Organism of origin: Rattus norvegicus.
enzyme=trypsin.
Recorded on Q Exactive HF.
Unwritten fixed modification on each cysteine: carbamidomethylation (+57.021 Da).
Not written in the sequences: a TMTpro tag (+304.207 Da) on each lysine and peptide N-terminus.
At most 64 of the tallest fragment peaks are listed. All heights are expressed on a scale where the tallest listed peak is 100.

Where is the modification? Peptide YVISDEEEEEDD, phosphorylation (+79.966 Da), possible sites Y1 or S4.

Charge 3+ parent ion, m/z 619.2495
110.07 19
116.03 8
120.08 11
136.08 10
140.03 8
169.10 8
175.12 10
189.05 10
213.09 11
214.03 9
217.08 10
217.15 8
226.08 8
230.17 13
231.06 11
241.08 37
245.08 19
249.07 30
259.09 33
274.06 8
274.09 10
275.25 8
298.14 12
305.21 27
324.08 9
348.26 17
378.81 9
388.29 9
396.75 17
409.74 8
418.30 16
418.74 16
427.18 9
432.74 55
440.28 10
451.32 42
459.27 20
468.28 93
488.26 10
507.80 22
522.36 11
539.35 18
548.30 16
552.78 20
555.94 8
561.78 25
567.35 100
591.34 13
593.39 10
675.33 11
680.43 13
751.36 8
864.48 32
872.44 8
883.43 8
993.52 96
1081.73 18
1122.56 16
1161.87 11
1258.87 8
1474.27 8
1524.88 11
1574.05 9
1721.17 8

The observation of b1 at 468.28, b2 at 567.35 and b3 at 680.43 is consistent with S4 and inconsistent with Y1. Modification site S4, peptide YVIS(+79.97)DEEEEEDD.

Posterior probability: 0.99
Ion assignments: 567.35: b2, 993.52: b6-98, 468.28: b1, 864.48: b5-98, 249.07: y2, 305.21: tag ion, 539.35: a2, 1122.56: b7-98, 680.43: b3, 231.06: y2-18, 136.08: imm. Y, 440.28: a1, 116.03: y1-18